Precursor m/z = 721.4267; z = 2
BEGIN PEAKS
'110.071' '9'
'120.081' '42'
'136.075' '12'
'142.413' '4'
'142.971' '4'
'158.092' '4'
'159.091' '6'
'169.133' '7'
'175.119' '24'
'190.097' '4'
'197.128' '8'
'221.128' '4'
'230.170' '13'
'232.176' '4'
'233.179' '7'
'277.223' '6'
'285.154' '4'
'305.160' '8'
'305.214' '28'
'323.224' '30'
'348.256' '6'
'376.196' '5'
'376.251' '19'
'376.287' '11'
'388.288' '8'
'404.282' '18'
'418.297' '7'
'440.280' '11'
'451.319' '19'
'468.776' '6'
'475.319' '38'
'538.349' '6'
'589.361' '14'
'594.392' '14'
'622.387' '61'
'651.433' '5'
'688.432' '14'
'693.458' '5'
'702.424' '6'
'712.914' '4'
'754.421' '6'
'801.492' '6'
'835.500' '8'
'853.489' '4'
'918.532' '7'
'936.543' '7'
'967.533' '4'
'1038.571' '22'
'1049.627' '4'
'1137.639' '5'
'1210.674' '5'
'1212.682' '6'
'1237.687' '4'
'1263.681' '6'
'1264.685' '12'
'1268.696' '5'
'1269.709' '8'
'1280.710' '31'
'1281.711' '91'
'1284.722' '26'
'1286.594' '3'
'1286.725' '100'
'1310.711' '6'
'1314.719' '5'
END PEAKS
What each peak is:
m/z 120.081: imm F
m/z 158.092: y(1)-NH3+
m/z 175.119: y(1)+
m/z 285.154: internal ANV
m/z 305.160: y(2)-NH3+
m/z 305.214: tag ion
m/z 376.196: y(3)-NH3+
m/z 376.287: a(1)+
m/z 404.282: b(1)+
m/z 475.319: b(2)+
m/z 589.361: b(3)+
m/z 688.432: b(4)+
m/z 712.914: parent-NH3++
m/z 754.421: y(6)+
m/z 835.500: b(5)+
m/z 853.489: y(7)+
m/z 918.532: b(6)-H2O+
m/z 936.543: b(6)+
m/z 967.533: y(8)+
m/z 1038.571: y(9)+
m/z 1049.627: b(7)+
Candidate: (tmtpro)-VANVFTLAFR [near certain, 99%]
Mods: a TMTpro tag on the N-terminus; Monoisotopic mass: 1440.8414 Da; Mass error: -1.8 ppm; Share of listed intensity explained: 31%; Cleavages seen: 8 of 9; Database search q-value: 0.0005; Species: Homo sapiens; Observed mass: 1440.839 Da

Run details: This sample is of Homo sapiens origin. Proteins were digested with trypsin. The fragmentation method was HCD, and the measurements were made on Orbitrap Exploris 480.